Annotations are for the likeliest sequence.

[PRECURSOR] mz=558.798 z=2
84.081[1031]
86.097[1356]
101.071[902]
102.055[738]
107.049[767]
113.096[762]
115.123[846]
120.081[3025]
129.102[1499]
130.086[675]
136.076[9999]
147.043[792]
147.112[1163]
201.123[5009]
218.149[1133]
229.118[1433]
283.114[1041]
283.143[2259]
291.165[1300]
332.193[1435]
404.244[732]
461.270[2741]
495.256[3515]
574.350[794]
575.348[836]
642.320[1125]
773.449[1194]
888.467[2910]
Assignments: 147.112 = y1, 291.165 = y3, 461.270 = y5, 574.350 = y6, 773.449 = y8, 229.118 = b2, 129.102 = y1-H2O, 130.086 = y1-NH3, 201.123 = a2, 84.081 = imm(K-NH3), 86.097 = imm(L/I), 101.071 = imm(Q), 102.055 = imm(E)
Interpretation: VEDAQIGIGSK, probability 99%
Theoretical neutral mass: 1115.5823 Da | Intensity explained: 39%

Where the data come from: Sample: Chlamydomonas reinhardtii. Sample conditions: material: soluble secretome of mating gametes; extract: SDS-PAGE gel slice, tryptic digest. Proteins were proteolysed with trypsin. The mass spectrometer was Orbitrap Fusion.